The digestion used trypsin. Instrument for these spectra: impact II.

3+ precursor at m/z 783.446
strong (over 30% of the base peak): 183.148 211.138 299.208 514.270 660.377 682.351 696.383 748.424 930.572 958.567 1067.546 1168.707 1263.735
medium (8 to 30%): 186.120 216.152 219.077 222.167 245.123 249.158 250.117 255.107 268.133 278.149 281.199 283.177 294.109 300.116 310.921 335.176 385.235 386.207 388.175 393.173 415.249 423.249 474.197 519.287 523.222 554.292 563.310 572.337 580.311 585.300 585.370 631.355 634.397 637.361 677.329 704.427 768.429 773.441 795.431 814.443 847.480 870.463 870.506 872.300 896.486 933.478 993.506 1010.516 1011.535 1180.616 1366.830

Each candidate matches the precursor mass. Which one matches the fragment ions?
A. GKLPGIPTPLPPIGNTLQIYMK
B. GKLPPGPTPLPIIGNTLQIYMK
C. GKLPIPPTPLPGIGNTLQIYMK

B. In terms of matched b and y ions, the counts are 11 for A, 14 for B and 11 for C.

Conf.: 99%
Matched peaks:
  278.149 y(2) +MK
  554.292 y(4) +IY
  682.351 y(5) +Q
  795.431 y(6) +L
  896.486 y(7) +T
  1010.516 y(8) +N
  1067.546 y(9) +G
  1180.616 y(10) +I
  186.120 b(2) +GK
  299.208 b(3) +L
  748.424 b(8)
  423.249 b(9)^2 +P
  958.567 b(10) +L
  1168.707 b(12) +PI
  993.506 y(8)-NH3
  281.199 b(3)-H2O
  768.429 b(16)-H2O^2
  563.310 int PGPTPL